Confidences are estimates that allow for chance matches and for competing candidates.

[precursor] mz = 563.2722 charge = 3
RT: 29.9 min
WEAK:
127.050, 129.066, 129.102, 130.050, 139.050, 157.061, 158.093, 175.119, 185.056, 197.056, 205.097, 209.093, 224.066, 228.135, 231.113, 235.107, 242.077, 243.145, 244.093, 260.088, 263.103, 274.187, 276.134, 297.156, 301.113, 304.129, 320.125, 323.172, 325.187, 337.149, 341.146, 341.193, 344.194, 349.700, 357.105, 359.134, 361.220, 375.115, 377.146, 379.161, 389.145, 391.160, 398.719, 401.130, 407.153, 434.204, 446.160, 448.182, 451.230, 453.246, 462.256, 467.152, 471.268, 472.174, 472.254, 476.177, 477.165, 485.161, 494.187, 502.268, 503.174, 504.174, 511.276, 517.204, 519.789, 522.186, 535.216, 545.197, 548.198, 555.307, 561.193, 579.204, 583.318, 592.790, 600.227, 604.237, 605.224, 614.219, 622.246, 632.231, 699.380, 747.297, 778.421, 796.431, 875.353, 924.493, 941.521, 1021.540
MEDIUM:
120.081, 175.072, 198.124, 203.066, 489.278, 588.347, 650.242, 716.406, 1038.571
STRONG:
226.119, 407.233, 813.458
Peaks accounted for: 120.081 = F immonium, 129.066 = internal-GA, 158.093 = y1-NH3, 175.072 = a2, 175.119 = y1, 185.056 = b2-H2O, 198.124 = internal-PQ-CO, 203.066 = b2, 205.097 = internal-FG, 226.119 = internal-PQ, 228.135 = internal-QV, 235.107 = internal-DF-CO, 242.077 = b3-H2O, 260.088 = b3, 263.103 = internal-DF, 274.187 = y2, 276.134 = internal-FGA, 297.156 = internal-APQ, 320.125 = internal-GDF, 323.172 = internal-PQP, 325.187 = internal-PQV, 344.194 = y3-NH3, 349.700 = y6-H2O^2+, 357.105 = b4-H2O, 361.220 = y3, 375.115 = b4, 377.146 = internal-GDFG, 391.160 = internal-DFGA, 398.719 = y7-NH3^2+, 407.233 = y7^2+, 451.230 = internal-PQPQ, 453.246 = internal-QPQV, 462.256 = y8-H2O^2+, 471.268 = y4-H2O, 472.254 = y4-NH3, 489.278 = y4, 494.187 = a5, 504.174 = b5-H2O, 511.276 = y9-NH3^2+, 519.789 = y9^2+, 522.186 = b5, 555.307 = y10^2+, 561.193 = b6-H2O, 579.204 = b6, 588.347 = y5, 622.246 = a7, 632.231 = b7-H2O, 650.242 = b7, 699.380 = y6-NH3, 716.406 = y6, 747.297 = b8, 796.431 = y7-NH3, 813.458 = y7, 875.353 = b9, 924.493 = y8-NH3, 941.521 = y8, 1021.540 = y9-NH3, 1038.571 = y9
Possible peptides: {"DSGDFGAPQPQVQSVR": "confident"}
PTMs: none | Molecular formula: C71H110N22O26 | Error: -0.8 ppm | Share of listed intensity explained: 87% | Backbone bonds with an ion: 14 of 15 | Source protein: Beta-crystallin B2 (CRYBB2, P02522) | Position in protein: 173-188 | Species: Bos taurus | Measured neutral mass: 1686.795 Da

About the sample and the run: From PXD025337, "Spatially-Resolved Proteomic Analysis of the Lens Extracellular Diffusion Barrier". Source organism: Bos taurus. Experimental condition: material: lens cortex (laser capture microdissected). For digestion, trypsin was used. Measured on Q Exactive Plus (HCD).